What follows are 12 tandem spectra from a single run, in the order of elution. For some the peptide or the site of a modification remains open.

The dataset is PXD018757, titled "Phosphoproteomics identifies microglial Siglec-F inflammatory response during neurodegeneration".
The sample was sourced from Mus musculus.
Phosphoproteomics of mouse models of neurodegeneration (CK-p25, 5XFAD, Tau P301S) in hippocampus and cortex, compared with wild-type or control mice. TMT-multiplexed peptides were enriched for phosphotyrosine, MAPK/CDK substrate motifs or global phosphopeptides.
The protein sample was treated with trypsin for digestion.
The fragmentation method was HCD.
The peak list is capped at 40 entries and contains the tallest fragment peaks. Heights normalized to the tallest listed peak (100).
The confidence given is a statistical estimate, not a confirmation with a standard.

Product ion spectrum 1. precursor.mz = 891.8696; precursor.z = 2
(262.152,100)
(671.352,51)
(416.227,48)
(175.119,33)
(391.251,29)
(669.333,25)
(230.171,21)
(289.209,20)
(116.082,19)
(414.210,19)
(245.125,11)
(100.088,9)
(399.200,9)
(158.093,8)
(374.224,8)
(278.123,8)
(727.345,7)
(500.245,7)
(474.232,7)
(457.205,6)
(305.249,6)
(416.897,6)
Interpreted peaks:
175.119  y1
262.152  y2
416.227  y4
671.352  y7
374.224  b2
158.093  y1-NH3
245.125  y2-NH3
399.200  y4-NH3
500.245  y5-NH3
289.209  a1
230.171  cleaved tag
Proposed peptide: [TMT6plex]-SGYSS[Phospho]PGS[Phospho]PGTPGSR (25%); alternatively [TMT6plex]-SGYS[Phospho]SPGS[Phospho]PGTPGSR (15%); alternatively [TMT6plex]-SGYS[Phospho]S[Phospho]PGSPGTPGSR (15%); alternatively [TMT6plex]-SGY[Phospho]SS[Phospho]PGSPGTPGSR (10%)

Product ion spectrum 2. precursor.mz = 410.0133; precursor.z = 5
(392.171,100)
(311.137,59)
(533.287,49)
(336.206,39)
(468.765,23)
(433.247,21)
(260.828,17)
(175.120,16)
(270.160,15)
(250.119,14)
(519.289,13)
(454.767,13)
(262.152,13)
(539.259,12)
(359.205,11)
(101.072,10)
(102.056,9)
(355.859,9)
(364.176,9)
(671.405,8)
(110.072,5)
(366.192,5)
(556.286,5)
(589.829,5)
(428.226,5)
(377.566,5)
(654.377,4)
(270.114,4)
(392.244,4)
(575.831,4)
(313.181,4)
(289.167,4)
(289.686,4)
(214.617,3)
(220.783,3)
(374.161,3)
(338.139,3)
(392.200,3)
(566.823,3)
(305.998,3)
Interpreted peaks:
175.120  y1
262.152  y2
359.205  y3
671.405  b4
336.206  b4^2
270.160  b5^3
433.247  b6^2
289.167  b6^3
468.765  b7^2
533.287  b8^2
355.859  b8^3
589.829  b9^2
428.226  y4-H3PO4
214.617  y4-H3PO4^2
556.286  y5-H3PO4
654.377  b4-NH3
101.072  Imm-Q
102.056  Imm-E
110.072  Imm-H
Proposed peptide: [TMT6plex]-ARVDHGAEIITQS[Phospho]PSR (95%)
Explained intensity: 47%

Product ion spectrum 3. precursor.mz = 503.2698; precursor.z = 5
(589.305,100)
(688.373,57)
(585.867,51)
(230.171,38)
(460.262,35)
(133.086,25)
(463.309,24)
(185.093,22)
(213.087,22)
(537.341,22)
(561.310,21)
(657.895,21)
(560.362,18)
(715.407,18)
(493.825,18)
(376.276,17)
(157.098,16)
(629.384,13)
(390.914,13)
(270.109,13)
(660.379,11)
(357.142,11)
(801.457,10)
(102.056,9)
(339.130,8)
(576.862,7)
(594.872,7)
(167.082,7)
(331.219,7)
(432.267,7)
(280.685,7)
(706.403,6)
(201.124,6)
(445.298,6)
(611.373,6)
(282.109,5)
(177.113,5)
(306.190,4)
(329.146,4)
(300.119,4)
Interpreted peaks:
376.276  y1
463.309  y2
560.362  y3
280.685  y3^2
331.219  b1
460.262  b2
589.305  b3
688.373  b4
801.457  b5
445.298  y2-H2O
629.384  y4-H3PO4
493.825  y5-H3PO4^2
537.341  y6-H3PO4^2
585.867  y7-H3PO4^2
657.895  y9-H3PO4^2
715.407  y10-H3PO4^2
432.267  a2
561.310  a3
660.379  a4
157.098  internal SP-CO
167.082  internal SP-H2O
185.093  internal SP
201.124  internal LS
213.087  internal PD
270.109  internal PDG
282.109  internal SPD-H2O
300.119  internal SPD
329.146  internal GSPS
357.142  internal SPDG
102.056  Imm-E
230.171  cleaved tag
Proposed peptide: [TMT6plex]-TEEVLSPDGSPSK[TMT6plex]S[Phospho]PSK[TMT6plex] (98%)
Explained intensity: 88%

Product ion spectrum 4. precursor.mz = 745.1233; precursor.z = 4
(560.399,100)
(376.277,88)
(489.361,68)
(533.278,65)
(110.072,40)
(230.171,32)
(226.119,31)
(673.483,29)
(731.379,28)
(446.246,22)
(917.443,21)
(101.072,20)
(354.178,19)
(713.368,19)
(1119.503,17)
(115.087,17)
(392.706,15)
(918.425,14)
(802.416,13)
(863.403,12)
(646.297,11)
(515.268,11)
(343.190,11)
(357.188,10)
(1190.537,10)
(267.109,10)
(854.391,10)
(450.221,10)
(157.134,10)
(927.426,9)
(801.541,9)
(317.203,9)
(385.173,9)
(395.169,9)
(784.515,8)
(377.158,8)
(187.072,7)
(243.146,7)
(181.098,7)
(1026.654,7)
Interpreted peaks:
376.277  y1
489.361  y2
560.399  y3
673.483  y4
801.541  y5
1026.654  y7
317.203  b1
446.246  b2
533.278  b3
731.379  b5
802.416  b6
917.443  b7
1119.503  b9
1190.537  b10
784.515  y5-NH3
515.268  b3-H2O
713.368  b5-H2O
927.426  b16-H3PO4^2
187.072  internal AD
226.119  internal QP
267.109  internal HE
354.178  internal QPQ
377.158  internal HEQ-H2O
385.173  internal PTAD
395.169  internal HEQ
101.072  Imm-Q
110.072  Imm-H
230.171  cleaved tag
Proposed peptide: [TMT6plex]-SESPTADSDASS[Phospho]LHEQPQQIAIK[TMT6plex] (60%); alternatively [TMT6plex]-SESPTADSDAS[Phospho]SLHEQPQQIAIK[TMT6plex] (35%)

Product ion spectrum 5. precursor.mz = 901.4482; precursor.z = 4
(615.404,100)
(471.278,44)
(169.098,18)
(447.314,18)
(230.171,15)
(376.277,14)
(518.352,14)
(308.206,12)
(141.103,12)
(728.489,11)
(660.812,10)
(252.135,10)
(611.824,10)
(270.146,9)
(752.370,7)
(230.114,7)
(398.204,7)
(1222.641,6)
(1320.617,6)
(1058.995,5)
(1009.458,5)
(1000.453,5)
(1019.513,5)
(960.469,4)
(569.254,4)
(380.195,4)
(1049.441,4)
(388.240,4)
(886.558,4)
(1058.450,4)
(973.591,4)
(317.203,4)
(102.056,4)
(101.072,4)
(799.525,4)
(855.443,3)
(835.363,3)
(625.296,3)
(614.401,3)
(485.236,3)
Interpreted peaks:
376.277  y1
447.314  y2
518.352  y3
615.404  y4
308.206  y4^2
728.489  y5
799.525  y6
886.558  y7
973.591  y8
317.203  b1
388.240  b2
569.254  b3
471.278  b3-H3PO4
855.443  b7-H3PO4
1320.617  b11-H3PO4
660.812  b11-H3PO4^2
835.363  b14-H2O^2
1058.450  b18-H2O^2
141.103  internal PA-CO
169.098  internal PA
230.114  internal TQ
252.135  internal PAT-H2O
270.146  internal PAT
398.204  internal PATQ
485.236  internal PATQS
101.072  Imm-Q
102.056  Imm-E
230.171  cleaved tag
Proposed peptide: [TMT6plex]-SAT[Phospho]PATDGRAT[Phospho]PATEESTVPATQSSALPAAK[TMT6plex] (85%)
Explained intensity: 85%
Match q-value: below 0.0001

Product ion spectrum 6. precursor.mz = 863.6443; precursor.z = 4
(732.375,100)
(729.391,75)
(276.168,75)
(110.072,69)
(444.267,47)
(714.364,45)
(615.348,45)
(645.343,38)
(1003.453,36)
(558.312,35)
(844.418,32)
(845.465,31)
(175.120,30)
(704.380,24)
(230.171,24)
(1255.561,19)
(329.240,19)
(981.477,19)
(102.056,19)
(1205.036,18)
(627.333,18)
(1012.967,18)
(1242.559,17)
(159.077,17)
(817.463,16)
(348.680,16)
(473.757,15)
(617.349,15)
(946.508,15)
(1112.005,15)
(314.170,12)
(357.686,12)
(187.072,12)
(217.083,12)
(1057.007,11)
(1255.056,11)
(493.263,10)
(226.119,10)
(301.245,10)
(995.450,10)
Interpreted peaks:
175.120  y1
276.168  y2
615.348  y5
729.391  y6
844.418  y7
981.477  y8
1242.559  y10
329.240  b1
444.267  b2
558.312  b3
645.343  b4
732.375  b5
845.465  b6
946.508  b7
1255.056  y22-H3PO4^2
627.333  b4-H2O
714.364  b5-H2O
301.245  a1
617.349  a4
704.380  a5
817.463  a6
159.077  internal TG
187.072  internal GE
217.083  internal ES
226.119  internal PQ
102.056  Imm-E
110.072  Imm-H
230.171  cleaved tag
1255.561  y22-H3PO4^2 isotope
Proposed peptide: [TMT6plex]-VDNSSLTGESEPQTRS[Phospho]PDC[Carbamidomethyl]THDNPLETR (70%); alternatively [TMT6plex]-VDNSSLTGESEPQT[Phospho]RSPDC[Carbamidomethyl]THDNPLETR (20%); alternatively [TMT6plex]-VDNSSLTGES[Phospho]EPQTRSPDC[Carbamidomethyl]THDNPLETR (5%)

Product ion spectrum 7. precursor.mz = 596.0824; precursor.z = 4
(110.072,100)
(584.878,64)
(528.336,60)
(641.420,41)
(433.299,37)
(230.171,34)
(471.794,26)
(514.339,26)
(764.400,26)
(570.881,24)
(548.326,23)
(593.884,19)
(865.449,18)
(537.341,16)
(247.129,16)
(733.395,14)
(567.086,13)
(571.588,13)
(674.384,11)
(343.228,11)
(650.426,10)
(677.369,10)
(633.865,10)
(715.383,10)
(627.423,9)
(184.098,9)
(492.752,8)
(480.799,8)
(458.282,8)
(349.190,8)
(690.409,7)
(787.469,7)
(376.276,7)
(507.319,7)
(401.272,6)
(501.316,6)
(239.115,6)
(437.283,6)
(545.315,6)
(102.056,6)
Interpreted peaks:
376.276  y1
433.299  y2
548.326  y3
677.369  y4
764.400  y5
865.449  y6
437.283  b4^2
633.865  b7^2
690.409  b8^2
492.752  y7-H2O^2
471.794  b5-H3PO4^2
528.336  b6-H3PO4^2
584.878  b7-H3PO4^2
641.420  b8-H3PO4^2
571.588  precursor-H3PO4^4
239.115  internal HT
102.056  Imm-E
110.072  Imm-H
230.171  cleaved tag
Proposed peptide: [TMT6plex]-GTQK[TMT6plex]S[Phospho]IIIHTSEDGK[TMT6plex] (95%)
Explained intensity: 67%

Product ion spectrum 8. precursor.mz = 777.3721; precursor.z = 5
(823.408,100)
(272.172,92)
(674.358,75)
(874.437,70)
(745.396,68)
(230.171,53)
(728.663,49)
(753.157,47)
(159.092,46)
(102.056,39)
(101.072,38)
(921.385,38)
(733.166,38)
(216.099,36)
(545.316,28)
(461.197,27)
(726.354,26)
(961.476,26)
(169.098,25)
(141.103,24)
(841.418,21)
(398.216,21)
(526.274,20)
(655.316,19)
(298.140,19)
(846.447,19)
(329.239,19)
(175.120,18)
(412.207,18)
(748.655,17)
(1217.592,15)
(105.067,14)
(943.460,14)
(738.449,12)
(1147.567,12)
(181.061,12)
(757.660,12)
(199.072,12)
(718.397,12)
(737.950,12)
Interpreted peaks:
175.120  y1
272.172  y2
921.385  y8
461.197  y8^2
726.354  y18^3
329.239  b1
545.316  b3
674.358  b4
745.396  b5
874.437  b6
961.476  b7
1217.592  b9
398.216  y4-H3PO4
526.274  y5-H3PO4
655.316  y6-H3PO4
823.408  y8-H3PO4
412.207  y8-H3PO4^2
943.460  b7-H2O
846.447  a6
141.103  internal PA-CO
169.098  internal PA
216.099  internal SQ
298.140  internal PAE
101.072  Imm-Q
102.056  Imm-E
159.092  Imm-W
230.171  cleaved tag
Proposed peptide: [TMT6plex]-VSEEAESQQWDTSK[TMT6plex]GDQVSQNGLPAEQGS[Phospho]PR (90%)
Explained intensity: 79%
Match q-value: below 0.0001

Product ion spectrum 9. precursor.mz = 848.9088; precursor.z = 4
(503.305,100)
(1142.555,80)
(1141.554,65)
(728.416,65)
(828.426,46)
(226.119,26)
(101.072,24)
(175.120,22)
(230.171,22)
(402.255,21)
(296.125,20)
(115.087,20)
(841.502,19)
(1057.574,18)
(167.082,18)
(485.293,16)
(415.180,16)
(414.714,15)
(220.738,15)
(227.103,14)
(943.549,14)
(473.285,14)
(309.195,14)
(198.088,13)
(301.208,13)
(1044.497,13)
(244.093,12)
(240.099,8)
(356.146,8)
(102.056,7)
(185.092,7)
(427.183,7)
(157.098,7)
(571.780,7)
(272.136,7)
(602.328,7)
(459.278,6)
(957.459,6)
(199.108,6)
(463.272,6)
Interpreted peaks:
175.120  y1
473.285  y4
602.328  y5
828.426  y7
414.714  y7^2
957.459  y8
1044.497  y9
1141.554  y10
301.208  b1
402.255  b2
503.305  b3
728.416  b5
841.502  b6
1057.574  b8
272.136  y2-NH3
485.293  b3-H2O
157.098  internal PS-CO
167.082  internal PS-H2O
185.092  internal PS
199.108  internal TP
226.119  internal PQ
227.103  internal EP
244.093  internal DQ
356.146  internal EPE
427.183  internal PEEA
101.072  Imm-Q
102.056  Imm-E
230.171  cleaved tag
1142.555  y10 isotope
Proposed peptide: [TMT6plex]-ATTPQLTDVS[Phospho]EDLDQQSLPSEPEEALNR (45%); alternatively [TMT6plex]-ATTPQLTDVSEDLDQQS[Phospho]LPSEPEEALNR (45%)

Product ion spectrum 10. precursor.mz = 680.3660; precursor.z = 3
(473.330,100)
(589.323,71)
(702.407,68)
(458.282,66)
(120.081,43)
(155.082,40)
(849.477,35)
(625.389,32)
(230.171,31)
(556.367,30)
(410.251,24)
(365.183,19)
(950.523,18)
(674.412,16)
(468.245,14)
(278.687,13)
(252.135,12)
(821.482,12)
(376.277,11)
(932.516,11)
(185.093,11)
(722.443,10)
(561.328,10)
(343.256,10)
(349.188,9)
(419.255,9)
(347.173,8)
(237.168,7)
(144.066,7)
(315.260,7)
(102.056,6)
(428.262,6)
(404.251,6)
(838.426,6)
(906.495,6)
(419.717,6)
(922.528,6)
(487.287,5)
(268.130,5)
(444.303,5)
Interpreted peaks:
376.277  y1
473.330  y2
237.168  y2^2
838.426  y5
419.717  y5^2
468.245  y6^2
343.256  b1
458.282  b2
589.323  b3
702.407  b4
849.477  b5
950.523  b6
556.367  y3-H3PO4
278.687  y3-H3PO4^2
419.255  y6-H3PO4^2
932.516  b6-H2O
315.260  a1
561.328  a3
674.412  a4
821.482  a5
922.528  a6
155.082  internal PG
185.093  internal PS
252.135  internal PGP
349.188  internal PGPP
120.081  Imm-F
230.171  cleaved tag
Proposed peptide: [TMT6plex]-IDMIFTPGPPST[Phospho]PK[TMT6plex] (98%)
Explained intensity: 83%

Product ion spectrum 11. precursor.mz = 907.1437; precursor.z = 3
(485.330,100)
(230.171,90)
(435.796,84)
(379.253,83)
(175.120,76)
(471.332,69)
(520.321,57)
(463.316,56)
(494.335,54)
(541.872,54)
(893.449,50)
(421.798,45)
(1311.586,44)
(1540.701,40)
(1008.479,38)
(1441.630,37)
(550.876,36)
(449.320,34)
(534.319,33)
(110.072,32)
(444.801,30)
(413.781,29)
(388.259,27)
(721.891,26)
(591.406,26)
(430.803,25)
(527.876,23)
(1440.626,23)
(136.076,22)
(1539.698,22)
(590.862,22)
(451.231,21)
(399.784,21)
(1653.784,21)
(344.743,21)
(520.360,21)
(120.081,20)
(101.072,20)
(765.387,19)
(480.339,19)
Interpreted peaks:
175.120  y1
451.231  y3
765.387  y6
893.449  y7
1008.479  y8
1311.586  y11
1440.626  y12
1539.698  y13
344.743  b2^2
534.319  b5^2
590.862  b6^2
379.253  b3-H3PO4^2
435.796  b4-H3PO4^2
485.330  b5-H3PO4^2
541.872  b6-H3PO4^2
591.406  b7-H3PO4^2
101.072  Imm-Q
120.081  Imm-F
230.171  cleaved tag
1441.630  y12 isotope
1540.701  y13 isotope
Proposed peptide: [TMT6plex]-K[TMT6plex]TS[Phospho]LVIVESTDDQSQVFER (95%)
Explained intensity: 59%
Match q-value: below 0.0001

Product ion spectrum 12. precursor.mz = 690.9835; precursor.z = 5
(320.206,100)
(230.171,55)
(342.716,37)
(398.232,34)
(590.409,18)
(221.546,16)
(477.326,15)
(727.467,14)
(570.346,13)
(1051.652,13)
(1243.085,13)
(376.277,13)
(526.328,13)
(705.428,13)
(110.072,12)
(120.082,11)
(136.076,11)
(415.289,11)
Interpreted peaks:
376.277  y1
477.326  y2
590.409  y3
727.467  y4
1051.652  y7
526.328  y7^2
570.346  b4-H3PO4
110.072  Imm-H
120.082  Imm-F
136.076  Imm-Y
230.171  cleaved tag
Proposed peptide: [TMT6plex]-LSAS[Phospho]PQEVGK[TMT6plex]PYLESFQPNLHITK[TMT6plex] (75%); alternatively [TMT6plex]-LS[Phospho]ASPQEVGK[TMT6plex]PYLESFQPNLHITK[TMT6plex] (15%)